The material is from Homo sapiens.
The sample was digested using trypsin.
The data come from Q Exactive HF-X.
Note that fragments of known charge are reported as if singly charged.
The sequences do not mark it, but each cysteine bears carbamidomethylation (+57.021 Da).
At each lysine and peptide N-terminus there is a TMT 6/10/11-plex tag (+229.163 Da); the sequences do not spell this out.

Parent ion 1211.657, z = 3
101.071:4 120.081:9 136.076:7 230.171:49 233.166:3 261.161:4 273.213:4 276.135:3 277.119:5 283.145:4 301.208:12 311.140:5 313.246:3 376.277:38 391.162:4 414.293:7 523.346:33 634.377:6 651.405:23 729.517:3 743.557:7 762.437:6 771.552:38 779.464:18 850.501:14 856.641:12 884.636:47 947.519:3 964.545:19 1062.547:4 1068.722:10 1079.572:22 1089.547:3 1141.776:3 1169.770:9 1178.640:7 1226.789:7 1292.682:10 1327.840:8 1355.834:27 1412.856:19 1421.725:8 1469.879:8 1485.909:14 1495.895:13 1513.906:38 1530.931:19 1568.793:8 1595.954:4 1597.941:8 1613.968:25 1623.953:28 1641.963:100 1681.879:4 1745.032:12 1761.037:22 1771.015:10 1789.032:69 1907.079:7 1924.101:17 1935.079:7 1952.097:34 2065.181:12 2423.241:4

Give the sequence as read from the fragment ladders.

Charge 3+ and m/z 1211.657 put the neutral mass of the precursor at 3631.949 Da.

y ladder (C-terminus first), start = water + proton (19.018):
y1 376.277: +357.259 = K(+229.16)
y2 523.346: +147.069 = F
y3 651.405: +128.059 = Q
y4 779.464: +128.059 = Q
y5 850.501: +71.037 = A
y6 964.545: +114.044 = N
y7 1079.572: +115.027 = D
y8 1178.640: +99.068 = V
y9 1292.682: +114.042 = N
y10 1421.725: +129.043 = E
y11 1568.793: +147.068 = F
y12 1681.879: +113.086 = L/I
Gap from the last y ion to MH+: 1951.08 = a gap that this step does not resolve

Starting from a proton (1.007), the b series reads from the N-terminus:
b1 301.208: +300.201 = A with the terminal +229.16
b2 414.293: +113.085 = L/I
b3 771.552: +357.259 = K(+229.16)
b4 884.636: +113.084 = L/I
b6 1068.722: +184.086 = a gap consistent with P + S
b7 1169.770: +101.048 = T
b8 1226.789: +57.019 = G
b9 1355.834: +129.045 = E
b10 1412.856: +57.022 = G
b11 1513.906: +101.050 = T
b12 1641.963: +128.057 = Q
b13 1789.032: +147.069 = F
b14 1952.097: +163.065 = Y
b15 2065.181: +113.084 = L/I

These steps get as far as ALKL(184.086 Da)TGEGTQFYLFENVDNAQQFK, leaving the gaps open. Each L may be isoleucine.

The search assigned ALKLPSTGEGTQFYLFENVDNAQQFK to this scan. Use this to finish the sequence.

PS accounts for the 184.086 gap (calc. 184.085).
Total: 3631.949 Da calculated, 3631.949 Da from the precursor.

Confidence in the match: 99%
Ion assignments: 1641.963 (b(12)); 1789.032 (b(13)); 230.171 (tag ion); 884.636 (b(4)); 1513.906 (b(11)); 771.552 (b(3)); 376.277 (y(1)); 1952.097 (b(14)); 523.346 (y(2)); 1623.953 (b(12)-H2O); 1355.834 (b(9)); 1613.968 (a(12)); 651.405 (y(3)); 1079.572 (y(7)); 1761.037 (a(13)); 1412.856 (b(10)); 964.545 (y(6)); 779.464 (y(4)); 1924.101 (a(14)); 850.501 (y(5)); 1485.909 (a(11)); 1495.895 (b(11)-H2O); 2065.181 (b(15)); 301.208 (b(1)); 856.641 (a(4)); 1292.682 (y(9)); 1771.015 (b(13)-H2O); 1068.722 (b(6)); 120.081 (immonium F); 1169.770 (b(7)); 1568.793 (y(11)); 1327.840 (a(9)); 1421.725 (y(10)); 1178.640 (y(8)); 136.076 (immonium Y); 414.293 (b(2)); 1226.789 (b(8)); 743.557 (a(3)); 1935.079 (b(14)-NH3); 762.437 (y(4)-NH3); 634.377 (y(3)-NH3); 311.140 (int(FY)); 277.119 (int(FE)); 391.162 (int(FEN)); 273.213 (a(1)); 1062.547 (y(7)-NH3); 101.071 (immonium Q); 1681.879 (y(12)); 261.161 (int(LF)); 283.145 (int(FY-CO)); 276.135 (int(QF)); 947.519 (y(6)-NH3); 1141.776 (a(7)); 233.166 (int(LF-CO))